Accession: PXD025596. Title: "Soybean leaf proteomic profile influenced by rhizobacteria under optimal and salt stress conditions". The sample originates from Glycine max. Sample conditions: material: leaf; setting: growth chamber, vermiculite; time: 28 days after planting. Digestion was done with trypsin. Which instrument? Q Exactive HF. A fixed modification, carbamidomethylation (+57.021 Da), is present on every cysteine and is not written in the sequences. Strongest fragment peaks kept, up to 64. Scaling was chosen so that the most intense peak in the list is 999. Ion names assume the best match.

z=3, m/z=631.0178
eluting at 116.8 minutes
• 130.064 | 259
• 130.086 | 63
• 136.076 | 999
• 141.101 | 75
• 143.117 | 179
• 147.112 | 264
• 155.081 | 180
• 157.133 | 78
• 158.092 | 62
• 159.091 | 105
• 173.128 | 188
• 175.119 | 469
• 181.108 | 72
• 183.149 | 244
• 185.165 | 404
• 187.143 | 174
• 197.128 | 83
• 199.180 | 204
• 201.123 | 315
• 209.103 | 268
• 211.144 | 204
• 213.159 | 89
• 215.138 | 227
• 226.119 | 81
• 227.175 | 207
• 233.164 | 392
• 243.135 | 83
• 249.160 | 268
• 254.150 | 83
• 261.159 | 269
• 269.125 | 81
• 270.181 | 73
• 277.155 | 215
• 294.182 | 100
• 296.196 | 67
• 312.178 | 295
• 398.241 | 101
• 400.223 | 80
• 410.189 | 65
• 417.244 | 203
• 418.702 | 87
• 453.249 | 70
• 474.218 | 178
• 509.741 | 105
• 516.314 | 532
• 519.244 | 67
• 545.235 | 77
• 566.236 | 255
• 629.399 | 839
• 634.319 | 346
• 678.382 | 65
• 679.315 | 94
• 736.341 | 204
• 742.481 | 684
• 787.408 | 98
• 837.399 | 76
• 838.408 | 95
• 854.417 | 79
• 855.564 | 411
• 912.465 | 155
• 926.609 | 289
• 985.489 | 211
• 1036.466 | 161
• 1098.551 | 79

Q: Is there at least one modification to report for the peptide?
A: Modifications to report: none.

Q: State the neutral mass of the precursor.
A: Subtract 1.00728 from the m/z and multiply the result by 3: 1890.032 Da.

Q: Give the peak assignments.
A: y1 +R 175.12, y3 +LE 417.24, y4 +V 516.31, y5 +L 629.40, y6 +I 742.48, y7 +L 855.56, y8 +A 926.61, b2 +AH 209.10, b6 566.24, b7 +L 679.32, b8 +G 736.34, b11 +TQA 1036.47, y1-NH3 158.09, y3-NH3 400.22, b9-H2O(2+) 410.19, b10-H2O(2+) 474.22, b11-H2O(2+) 509.74, a2 181.11

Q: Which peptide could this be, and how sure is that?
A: AHGEGNLGTQALILVLER
Estimated confidence: firm

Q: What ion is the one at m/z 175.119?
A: The peak at m/z 175.119 is y1: the last residue (R), charge 1+.

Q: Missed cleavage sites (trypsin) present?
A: Zero missed sites.

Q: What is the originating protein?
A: 3-hydroxyisobutyrate dehydrogenase-like 1, mitochondrial (LOC100782678, I1KPW7), residues 308 to 325; the same sequence is also encoded elsewhere (other genes: 1).

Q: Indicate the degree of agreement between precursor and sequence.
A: The computed m/z is 631.0180; the error is therefore -0.4 ppm.